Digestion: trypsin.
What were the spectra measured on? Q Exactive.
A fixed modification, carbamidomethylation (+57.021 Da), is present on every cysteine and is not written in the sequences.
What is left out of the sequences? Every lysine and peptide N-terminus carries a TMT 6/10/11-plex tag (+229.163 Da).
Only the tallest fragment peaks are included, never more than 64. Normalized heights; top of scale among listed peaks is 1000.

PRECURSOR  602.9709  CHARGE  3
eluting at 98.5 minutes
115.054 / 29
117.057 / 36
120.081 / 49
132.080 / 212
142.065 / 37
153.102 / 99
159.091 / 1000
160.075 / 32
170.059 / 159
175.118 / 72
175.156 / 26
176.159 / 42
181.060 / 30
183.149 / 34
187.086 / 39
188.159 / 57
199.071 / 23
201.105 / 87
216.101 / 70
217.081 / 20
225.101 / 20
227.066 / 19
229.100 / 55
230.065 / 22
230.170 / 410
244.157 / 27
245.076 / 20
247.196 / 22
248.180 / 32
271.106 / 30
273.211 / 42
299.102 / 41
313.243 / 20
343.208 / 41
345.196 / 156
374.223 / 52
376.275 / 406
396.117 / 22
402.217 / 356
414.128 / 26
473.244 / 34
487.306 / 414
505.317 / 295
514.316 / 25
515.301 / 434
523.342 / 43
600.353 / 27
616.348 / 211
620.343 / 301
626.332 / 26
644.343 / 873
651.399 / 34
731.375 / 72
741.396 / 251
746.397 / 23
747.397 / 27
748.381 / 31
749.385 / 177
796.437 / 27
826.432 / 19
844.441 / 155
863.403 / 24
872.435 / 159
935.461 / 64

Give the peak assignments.
immonium W 159.09 | int. PM-CO 201.11 | int. ED-CO 217.08 | int. ED-H2O 227.07 | int. PM 229.10 | whole tag 230.17 | y2-H2O²⁺ 244.16 | int. ED 245.08 | b1 345.20 | a2 374.22 | y1 376.28 | b2 402.22 | a3 487.31 | y2 505.32 | b3 515.30 | a4 616.35 | y3 620.34 | b4-H2O 626.33 | b4 644.34 | y4-H2O 731.38 | b5 741.40 | y4 749.39 | a6 844.44 | b6 872.44 | y5 935.46

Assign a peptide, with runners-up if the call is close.
DGIEPMWEDEK [0.99]

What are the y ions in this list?
y1, y2, y3, y4 and y5.